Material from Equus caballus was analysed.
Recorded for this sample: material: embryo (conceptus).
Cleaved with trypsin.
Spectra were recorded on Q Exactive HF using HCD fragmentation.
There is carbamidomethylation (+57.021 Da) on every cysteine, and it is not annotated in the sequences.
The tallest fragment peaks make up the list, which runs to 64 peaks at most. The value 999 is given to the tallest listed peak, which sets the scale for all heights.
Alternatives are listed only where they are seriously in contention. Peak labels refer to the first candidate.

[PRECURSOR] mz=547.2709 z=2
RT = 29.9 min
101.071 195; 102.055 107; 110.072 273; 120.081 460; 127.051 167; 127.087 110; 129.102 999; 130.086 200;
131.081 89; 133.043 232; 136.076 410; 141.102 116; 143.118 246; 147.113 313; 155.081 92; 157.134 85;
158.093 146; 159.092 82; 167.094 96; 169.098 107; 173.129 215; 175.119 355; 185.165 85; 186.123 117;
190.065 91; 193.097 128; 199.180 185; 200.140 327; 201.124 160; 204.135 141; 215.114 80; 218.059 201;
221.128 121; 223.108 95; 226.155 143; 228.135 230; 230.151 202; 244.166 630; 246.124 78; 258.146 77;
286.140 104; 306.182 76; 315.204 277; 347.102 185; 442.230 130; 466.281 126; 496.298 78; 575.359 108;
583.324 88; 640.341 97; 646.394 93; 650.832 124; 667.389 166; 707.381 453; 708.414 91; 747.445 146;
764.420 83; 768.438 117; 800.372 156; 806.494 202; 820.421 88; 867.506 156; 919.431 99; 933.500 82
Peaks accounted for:
  129.102 y1-H2O
  244.166 y2
  120.081 imm F
  147.113 y1
  315.204 y3
  133.043 a1
  218.059 b2
  130.086 y1-NH3
  347.102 b3
  747.445 y7
  226.155 y2-H2O
  575.359 y5
  102.055 imm E
  646.394 y6
  190.065 a2
  933.500 y9
Candidate: CGETAFIAPK [confident]
PTMs: only the fixed ones | Elemental formula: C48H76N12O15S | Monoisotopic mass: 1092.5274 Da | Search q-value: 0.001